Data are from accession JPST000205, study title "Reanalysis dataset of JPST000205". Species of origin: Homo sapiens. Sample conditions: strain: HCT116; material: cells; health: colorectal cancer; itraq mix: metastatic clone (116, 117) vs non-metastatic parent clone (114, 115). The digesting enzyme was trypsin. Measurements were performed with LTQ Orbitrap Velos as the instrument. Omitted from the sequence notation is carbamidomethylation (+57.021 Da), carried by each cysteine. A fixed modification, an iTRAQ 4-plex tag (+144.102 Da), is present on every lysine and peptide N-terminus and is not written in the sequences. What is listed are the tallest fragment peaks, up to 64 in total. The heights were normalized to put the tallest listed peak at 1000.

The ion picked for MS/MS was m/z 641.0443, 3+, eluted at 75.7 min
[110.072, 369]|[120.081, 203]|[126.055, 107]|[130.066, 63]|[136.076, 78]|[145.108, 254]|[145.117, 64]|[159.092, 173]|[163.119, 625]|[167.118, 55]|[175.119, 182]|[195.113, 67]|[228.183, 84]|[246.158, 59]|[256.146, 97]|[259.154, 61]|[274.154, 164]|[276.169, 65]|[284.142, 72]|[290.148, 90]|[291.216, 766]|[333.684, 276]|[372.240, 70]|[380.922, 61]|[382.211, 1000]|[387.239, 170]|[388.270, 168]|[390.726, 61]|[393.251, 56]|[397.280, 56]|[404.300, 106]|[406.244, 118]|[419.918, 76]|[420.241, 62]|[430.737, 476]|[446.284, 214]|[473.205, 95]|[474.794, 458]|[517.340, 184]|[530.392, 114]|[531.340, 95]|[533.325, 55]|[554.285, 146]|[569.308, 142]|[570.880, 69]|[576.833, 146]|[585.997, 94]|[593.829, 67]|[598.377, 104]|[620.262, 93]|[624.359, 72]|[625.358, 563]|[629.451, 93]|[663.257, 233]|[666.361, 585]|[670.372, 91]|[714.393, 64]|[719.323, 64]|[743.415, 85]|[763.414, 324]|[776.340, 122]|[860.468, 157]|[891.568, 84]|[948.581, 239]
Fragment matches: [(291.216, "y1"), (406.244, "y2"), (569.308, "y3"), (666.361, "y4"), (333.684, "y4^2"), (763.414, "y5"), (382.211, "y5^2"), (860.468, "y6"), (430.737, "y6^2"), (530.392, "b2"), (446.284, "b5^2"), (948.581, "b6"), (474.794, "b6^2"), (531.340, "b7^2"), (195.113, "y2-17^2"), (473.205, "int PPYD"), (120.081, "immonium F"), (136.076, "immonium Y"), (145.108, "tag ion")]
Proposed peptides:
* LKVFDGIPPPYDK	0.99
Molecular formula: C84[13C]9H145N18[15N]3O22; Mass error: +1.3 ppm; Matched intensity: 50%; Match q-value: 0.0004